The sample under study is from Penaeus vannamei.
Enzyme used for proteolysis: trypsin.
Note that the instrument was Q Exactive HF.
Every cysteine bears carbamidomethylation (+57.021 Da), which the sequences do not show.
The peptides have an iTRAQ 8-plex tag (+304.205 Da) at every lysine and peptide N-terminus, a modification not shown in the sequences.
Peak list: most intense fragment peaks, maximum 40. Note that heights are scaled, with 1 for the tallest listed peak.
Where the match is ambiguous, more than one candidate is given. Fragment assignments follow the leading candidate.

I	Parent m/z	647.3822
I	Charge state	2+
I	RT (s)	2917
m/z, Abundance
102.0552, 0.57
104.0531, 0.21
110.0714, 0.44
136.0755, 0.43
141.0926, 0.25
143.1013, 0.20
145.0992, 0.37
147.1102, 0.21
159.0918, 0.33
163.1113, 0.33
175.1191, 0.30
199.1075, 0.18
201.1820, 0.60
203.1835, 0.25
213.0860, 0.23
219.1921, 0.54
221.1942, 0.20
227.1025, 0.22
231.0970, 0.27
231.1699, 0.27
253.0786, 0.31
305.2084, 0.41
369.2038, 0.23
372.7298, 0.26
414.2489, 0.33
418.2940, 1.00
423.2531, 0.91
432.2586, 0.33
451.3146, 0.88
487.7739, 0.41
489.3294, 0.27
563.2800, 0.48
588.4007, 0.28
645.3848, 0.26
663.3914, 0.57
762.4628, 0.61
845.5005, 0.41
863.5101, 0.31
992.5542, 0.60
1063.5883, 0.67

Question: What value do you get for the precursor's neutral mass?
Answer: Neutral mass = 2 × (m/z − 1.00728) = 1292.750 Da.

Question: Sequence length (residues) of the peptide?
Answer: 10 amino acid residues.

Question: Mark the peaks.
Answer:
- y2, 231.17
- b1, 418.29
- b4, 663.39
- b5, 762.46
- b6, 863.51
- b7, 992.55
- b8, 1063.59
- b4-H2O, 645.38
- b6-H2O, 845.50
- imm. E, 102.06

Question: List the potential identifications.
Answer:
  LSGTVTEAVL 99%

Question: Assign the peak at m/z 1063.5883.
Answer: Peak m/z 1063.5883 -> b8: the first 8 residues (LSGTVTEA), charge 1+.